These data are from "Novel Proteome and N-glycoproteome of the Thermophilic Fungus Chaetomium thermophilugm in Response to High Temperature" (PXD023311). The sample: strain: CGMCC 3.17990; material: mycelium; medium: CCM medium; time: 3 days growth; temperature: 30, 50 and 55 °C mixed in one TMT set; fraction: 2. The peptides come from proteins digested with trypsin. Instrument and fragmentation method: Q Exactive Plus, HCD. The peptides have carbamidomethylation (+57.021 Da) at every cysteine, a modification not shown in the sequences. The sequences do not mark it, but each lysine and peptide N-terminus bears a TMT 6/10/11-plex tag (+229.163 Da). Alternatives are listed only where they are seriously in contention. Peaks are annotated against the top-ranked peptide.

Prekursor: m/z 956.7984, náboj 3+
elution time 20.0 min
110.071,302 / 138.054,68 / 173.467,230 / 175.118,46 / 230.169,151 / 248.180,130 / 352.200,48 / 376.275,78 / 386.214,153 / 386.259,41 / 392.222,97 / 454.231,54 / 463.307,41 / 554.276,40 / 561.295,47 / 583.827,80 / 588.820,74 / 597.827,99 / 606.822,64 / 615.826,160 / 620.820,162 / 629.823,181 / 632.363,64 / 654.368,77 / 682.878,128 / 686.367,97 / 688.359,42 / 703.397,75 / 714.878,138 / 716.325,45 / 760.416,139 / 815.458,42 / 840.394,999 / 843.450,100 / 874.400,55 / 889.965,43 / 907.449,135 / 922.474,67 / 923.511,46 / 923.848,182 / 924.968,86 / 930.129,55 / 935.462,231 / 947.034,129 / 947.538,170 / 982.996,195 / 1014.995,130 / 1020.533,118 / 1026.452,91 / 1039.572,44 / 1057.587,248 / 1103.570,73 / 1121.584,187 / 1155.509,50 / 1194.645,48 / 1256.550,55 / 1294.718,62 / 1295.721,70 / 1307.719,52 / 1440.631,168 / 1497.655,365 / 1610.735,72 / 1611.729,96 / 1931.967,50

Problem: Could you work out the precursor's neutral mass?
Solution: Neutral mass: 2867.373 Da; formula: (m/z − 1.00728) × 3.

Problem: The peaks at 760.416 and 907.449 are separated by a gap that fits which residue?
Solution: The two peaks differ by 147.033; this matches methionine (M) with oxidation, residue mass 147.035.

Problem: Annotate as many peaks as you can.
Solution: [(175.118, "y1"), (386.214, "y3"), (840.394, "y7"), (1026.452, "y9"), (1155.509, "y10"), (1256.550, "y11"), (1440.631, "y13"), (1497.655, "y14"), (1610.735, "y15"), (874.400, "y16(2+)"), (632.363, "b4"), (703.397, "b5"), (760.416, "b6"), (907.449, "b7"), (1020.533, "b8"), (1121.584, "b9"), (629.823, "b10(2+)"), (686.367, "b11(2+)"), (714.878, "b12(2+)"), (1014.995, "b18(2+)"), (843.450, "b7-64"), (1057.587, "b9-64"), (1103.570, "b9-18"), (1194.645, "b10-64"), (620.820, "b10-18(2+)"), (1307.719, "b11-64"), (935.462, "parent-64(3+)"), (352.200, "int. ITH"), (110.071, "immonium H"), (230.169, "cleaved tag"), (1611.729, "y15 iso1")]

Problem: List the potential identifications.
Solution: TGPFAGM[Oxidation]ITHLGPSTEADPNQDNPR, secure, 99%